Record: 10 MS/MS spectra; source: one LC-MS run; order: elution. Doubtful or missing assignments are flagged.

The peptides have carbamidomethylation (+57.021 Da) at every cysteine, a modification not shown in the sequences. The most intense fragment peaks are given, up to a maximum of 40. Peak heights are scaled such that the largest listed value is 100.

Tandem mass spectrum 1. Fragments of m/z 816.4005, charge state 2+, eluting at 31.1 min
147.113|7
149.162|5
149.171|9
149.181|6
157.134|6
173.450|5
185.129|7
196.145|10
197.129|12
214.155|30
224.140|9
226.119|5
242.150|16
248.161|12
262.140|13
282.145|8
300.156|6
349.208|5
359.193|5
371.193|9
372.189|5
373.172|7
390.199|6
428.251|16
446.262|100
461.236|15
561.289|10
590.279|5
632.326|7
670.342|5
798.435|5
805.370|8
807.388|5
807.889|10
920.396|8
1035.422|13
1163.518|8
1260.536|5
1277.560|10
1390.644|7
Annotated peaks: 147.113 is y1; 214.155 is a2; 224.140 is b2-H2O; 242.150 is b2; 262.140 is y2; 372.189 is y3-H2O; 373.172 is y3-NH3; 390.199 is y3; 461.236 is y4; 590.279 is y5; 805.370 is y7; 807.388 is parent-H2O++; 807.889 is parent-NH3++; 920.396 is y8; 1035.422 is y9; 1163.518 is y10; 1260.536 is y11-NH3; 1277.560 is y11; 1390.644 is y12
Possible identities:
1. QIINKDDSQEAQDK (prob. 99%)
Molecular formula: C66H110N20O28; Precursor error: +4.0 ppm; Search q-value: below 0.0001

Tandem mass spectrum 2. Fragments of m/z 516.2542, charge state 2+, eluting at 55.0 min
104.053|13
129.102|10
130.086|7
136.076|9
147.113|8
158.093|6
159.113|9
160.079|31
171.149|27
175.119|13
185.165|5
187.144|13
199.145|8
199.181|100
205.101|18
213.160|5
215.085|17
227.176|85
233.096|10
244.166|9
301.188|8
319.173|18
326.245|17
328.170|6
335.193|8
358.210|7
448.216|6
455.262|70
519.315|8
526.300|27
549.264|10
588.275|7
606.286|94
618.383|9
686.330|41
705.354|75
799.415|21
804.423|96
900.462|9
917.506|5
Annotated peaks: 104.053 is imm(M); 129.102 is y1-H2O; 130.086 is y1-NH3; 147.113 is y1; 205.101 is a2; 215.085 is b2-H2O; 233.096 is b2; 244.166 is y2; 301.188 is y3; 328.170 is b3-H2O; 358.210 is y4; 455.262 is y5; 526.300 is y6; 686.330 is y7; 799.415 is y8; 900.462 is y9
Possible identities:
1. MTLCAPGGPK (prob. 99%)
Molecular formula: C43H74N12O13S2; Precursor error: -0.1 ppm; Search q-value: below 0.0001

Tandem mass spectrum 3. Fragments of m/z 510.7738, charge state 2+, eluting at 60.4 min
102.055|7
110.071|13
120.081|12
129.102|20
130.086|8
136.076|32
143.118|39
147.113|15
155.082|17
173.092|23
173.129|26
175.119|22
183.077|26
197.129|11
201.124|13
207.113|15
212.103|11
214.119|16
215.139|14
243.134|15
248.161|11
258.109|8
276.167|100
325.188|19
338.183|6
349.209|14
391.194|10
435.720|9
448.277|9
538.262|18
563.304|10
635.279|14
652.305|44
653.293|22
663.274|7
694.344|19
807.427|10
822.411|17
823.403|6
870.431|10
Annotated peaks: 136.076 is imm(Y); 175.119 is y1; 183.077 is b2-NH3
Possible identities:
1. QAIAYAIDR (prob. 50%)
2. SLEGVANTTK with an M+1 precursor (prob. 20%)
Different peptides fit this precursor.
Likely co-fragmented peptide: EAGINFDTR (2+, m/z 511.75): 258.109 is b3; 276.167 is y2; 391.194 is y3; 538.262 is y4; 652.305 is y5; 822.411 is y7

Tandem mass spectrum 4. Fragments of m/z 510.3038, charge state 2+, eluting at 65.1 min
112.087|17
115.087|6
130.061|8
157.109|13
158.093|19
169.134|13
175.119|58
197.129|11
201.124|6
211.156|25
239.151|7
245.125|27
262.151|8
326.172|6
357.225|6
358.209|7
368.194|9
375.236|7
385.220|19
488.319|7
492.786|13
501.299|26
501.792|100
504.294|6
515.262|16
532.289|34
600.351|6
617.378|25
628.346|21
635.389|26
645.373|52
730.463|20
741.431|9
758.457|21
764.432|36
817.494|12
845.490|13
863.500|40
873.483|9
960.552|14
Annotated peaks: 112.087 is imm(R-NH3); 157.109 is y1-H2O; 158.093 is y1-NH3; 175.119 is y1; 201.124 is internal-IS; 239.151 is b2-NH3; 245.125 is y2-NH3; 262.151 is y2; 357.225 is a3; 358.209 is y3-NH3; 368.194 is b3-NH3; 375.236 is y3; 385.220 is b3; 488.319 is y4; 501.299 is parent-H2O++; 501.792 is parent-NH3++; 504.294 is a4; 515.262 is b4-NH3; 532.289 is b4; 617.378 is y5-H2O; 628.346 is b5-NH3; 635.389 is y5; 645.373 is b5; 730.463 is a6; 741.431 is b6-NH3; 758.457 is b6; 764.432 is y6; 817.494 is a7; 845.490 is b7; 863.500 is y7
Possible identities:
1. RVEFIISR (prob. 99%)
Molecular formula: C46H78N14O12; Precursor error: +0.7 ppm; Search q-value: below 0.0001

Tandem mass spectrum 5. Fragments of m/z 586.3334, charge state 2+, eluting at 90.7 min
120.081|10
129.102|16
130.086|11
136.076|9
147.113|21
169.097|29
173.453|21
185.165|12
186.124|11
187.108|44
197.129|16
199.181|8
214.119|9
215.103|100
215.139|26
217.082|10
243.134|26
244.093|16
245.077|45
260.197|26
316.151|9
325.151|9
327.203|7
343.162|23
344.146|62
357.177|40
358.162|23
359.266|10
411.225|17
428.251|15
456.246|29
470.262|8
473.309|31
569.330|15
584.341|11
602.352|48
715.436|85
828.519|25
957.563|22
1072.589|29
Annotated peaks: 129.102 is y1-H2O; 130.086 is y1-NH3; 147.113 is y1; 186.124 is internal-NV-CO; 187.108 is a2; 214.119 is internal-NV; 215.103 is b2; 215.139 is internal-EI-CO; 217.082 is internal-DE-CO; 243.134 is internal-EI; 244.093 is internal-EN; 245.077 is internal-DE; 260.197 is y2; 316.151 is a3; 325.151 is internal-ENV-H2O; 327.203 is internal-NVL; 343.162 is internal-ENV; 344.146 is b3; 357.177 is internal-IEN; 358.162 is internal-DEI; 359.266 is y3; 456.246 is internal-IENV; 470.262 is internal-IIEN; 473.309 is y4; 584.341 is y5-H2O; 602.352 is y5; 715.436 is y6; 828.519 is y7; 957.563 is y8; 1072.589 is y9
Possible identities:
1. VDEIIENVLK (prob. 99%)
Molecular formula: C52H90N12O18; Precursor error: +2.3 ppm; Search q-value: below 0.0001

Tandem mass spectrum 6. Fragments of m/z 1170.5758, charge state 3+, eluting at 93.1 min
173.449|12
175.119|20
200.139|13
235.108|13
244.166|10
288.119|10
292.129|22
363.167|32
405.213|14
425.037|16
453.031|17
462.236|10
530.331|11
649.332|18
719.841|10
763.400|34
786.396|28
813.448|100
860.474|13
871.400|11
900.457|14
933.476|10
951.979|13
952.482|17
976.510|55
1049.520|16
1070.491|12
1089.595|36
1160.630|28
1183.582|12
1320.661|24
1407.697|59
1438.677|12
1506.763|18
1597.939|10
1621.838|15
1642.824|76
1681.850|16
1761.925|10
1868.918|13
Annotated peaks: 363.167 is b6-H2O++; 719.841 is b13-NH3++; 763.400 is y6; 871.400 is b7; 900.457 is y7; 1070.491 is b9; 1183.582 is b10; 1438.677 is b13-NH3
Possible identities:
1. LSFEEHQQALANSFVISNDAAHSIHPNYLEK (prob. 60%)

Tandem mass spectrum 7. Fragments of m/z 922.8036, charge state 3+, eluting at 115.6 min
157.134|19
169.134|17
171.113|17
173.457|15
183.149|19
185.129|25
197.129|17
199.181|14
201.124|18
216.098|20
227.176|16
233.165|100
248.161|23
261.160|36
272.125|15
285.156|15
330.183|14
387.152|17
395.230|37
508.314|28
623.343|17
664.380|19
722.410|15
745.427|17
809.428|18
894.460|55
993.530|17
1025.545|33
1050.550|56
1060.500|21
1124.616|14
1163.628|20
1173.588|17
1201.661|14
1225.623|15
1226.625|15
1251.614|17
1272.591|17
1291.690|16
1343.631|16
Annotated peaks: 157.134 is internal-AL-CO; 171.113 is internal-IG; 185.129 is internal-AL; 201.124 is internal-IS; 233.165 is a2; 248.161 is y2; 261.160 is b2; 272.125 is internal-VGD; 330.183 is b3-H2O; 387.152 is internal-GDVD; 395.230 is y3; 508.314 is y4; 623.343 is y5; 722.410 is y6; 809.428 is y16-NH3++; 894.460 is y8; 993.530 is y9; 1050.550 is y10; 1163.628 is y11; 1251.614 is b24-NH3++; 1291.690 is y13
Possible identities:
1. FISLENAYHGETIGALGVGDVDIFTK (prob. 90%)
Molecular formula: C126H192N30O40; Precursor error: -0.8 ppm; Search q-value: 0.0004

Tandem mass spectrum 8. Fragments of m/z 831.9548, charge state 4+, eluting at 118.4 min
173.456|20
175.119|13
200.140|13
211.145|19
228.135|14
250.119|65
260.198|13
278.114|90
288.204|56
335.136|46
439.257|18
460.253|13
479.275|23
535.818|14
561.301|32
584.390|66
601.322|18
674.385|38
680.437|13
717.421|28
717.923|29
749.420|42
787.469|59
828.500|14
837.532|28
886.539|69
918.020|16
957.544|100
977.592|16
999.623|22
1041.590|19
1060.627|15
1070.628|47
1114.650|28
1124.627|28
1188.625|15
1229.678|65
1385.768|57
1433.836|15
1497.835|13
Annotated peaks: 200.140 is y3-NH3++; 211.145 is internal-PL; 228.135 is internal-NL; 250.119 is a2; 278.114 is b2; 439.257 is internal-PLVE; 479.275 is b8++; 535.818 is b9++; 584.390 is y5; 717.421 is y14-CH4SO++; 717.923 is y14-CH4SO++ M+1; 749.420 is y14++; 828.500 is b7; 837.532 is y8; 957.544 is b8; 977.592 is y10-CH4SO; 1041.590 is y10; 1070.628 is b9; 1124.627 is y11-CH4SO; 1188.625 is y11; 1433.836 is y14-CH4SO; 1497.835 is y14
Possible identities:
1. YNLKPLVEIVATGTGGVDPLVM(ox)GM(ox)GPVPAIRK (prob. 90%)
Molecular formula: C149H250N38O43S2; Precursor error: -2.5 ppm; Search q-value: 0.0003

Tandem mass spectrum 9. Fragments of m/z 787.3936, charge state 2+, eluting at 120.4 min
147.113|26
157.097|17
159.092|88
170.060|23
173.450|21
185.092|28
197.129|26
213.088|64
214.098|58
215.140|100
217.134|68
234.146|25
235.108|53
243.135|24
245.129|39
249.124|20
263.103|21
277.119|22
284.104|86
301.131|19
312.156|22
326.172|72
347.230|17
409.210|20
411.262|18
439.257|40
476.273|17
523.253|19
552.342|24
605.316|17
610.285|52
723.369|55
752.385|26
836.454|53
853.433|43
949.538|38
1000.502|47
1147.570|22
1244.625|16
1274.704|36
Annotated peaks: 147.113 is y1; 215.140 is a2; 234.146 is y2; 243.135 is b2; 312.156 is b3-H2O; 347.230 is y3; 409.210 is b4-H2O; 476.273 is y4; 605.316 is y5; 752.385 is y6; 853.433 is y7; 1000.502 is y8; 1147.570 is y9; 1244.625 is y10
Possible identities:
1. EISPFFTFEELSK (prob. 99%)
Molecular formula: C75H108N14O23; Precursor error: +0.9 ppm; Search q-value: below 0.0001
Likely co-fragmented peptide: WNPDIIILSNFDK (2+, m/z 787.92): 301.131 is b2; 523.253 is y4; 610.285 is y5; 723.369 is y6; 836.454 is y7; 949.538 is y8; 1274.704 is y11

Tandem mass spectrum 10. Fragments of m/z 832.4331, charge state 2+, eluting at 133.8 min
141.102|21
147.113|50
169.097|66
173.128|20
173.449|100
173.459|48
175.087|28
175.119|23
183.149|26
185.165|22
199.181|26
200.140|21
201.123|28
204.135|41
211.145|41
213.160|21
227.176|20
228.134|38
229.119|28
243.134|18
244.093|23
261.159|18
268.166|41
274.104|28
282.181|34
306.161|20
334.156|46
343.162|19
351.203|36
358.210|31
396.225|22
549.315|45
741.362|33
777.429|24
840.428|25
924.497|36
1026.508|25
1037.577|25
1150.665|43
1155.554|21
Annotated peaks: 147.113 is y1; 183.149 is a2; 204.135 is y2; 211.145 is b2; 268.166 is internal-PAV; 282.181 is b3; 343.162 is internal-VEN; 351.203 is y3; 396.225 is internal-PAVQ; 741.362 is y6; 840.428 is y7; 1026.508 is y8; 1155.554 is y9
Possible identities:
1. IPAVQEWVENFFGK (prob. 90%)
Molecular formula: C80H114N18O21; Precursor error: +6.6 ppm; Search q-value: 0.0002
Likely co-fragmented peptide: DGQDVLLFIDNIFR (2+, m/z 832.94): 175.119 is y1; 549.315 is y4; 777.429 is y6; 924.497 is y7; 1037.577 is y8; 1150.665 is y9

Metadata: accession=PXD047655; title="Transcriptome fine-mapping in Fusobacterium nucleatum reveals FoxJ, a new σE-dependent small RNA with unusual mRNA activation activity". This sample is of Fusobacterium nucleatum subsp. nucleatum ATCC 23726 origin. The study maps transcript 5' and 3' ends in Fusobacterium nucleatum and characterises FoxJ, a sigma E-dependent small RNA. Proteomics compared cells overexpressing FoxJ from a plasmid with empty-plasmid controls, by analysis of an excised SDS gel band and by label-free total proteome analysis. Digestion was done with trypsin. Acquisition: HCD on Orbitrap Fusion.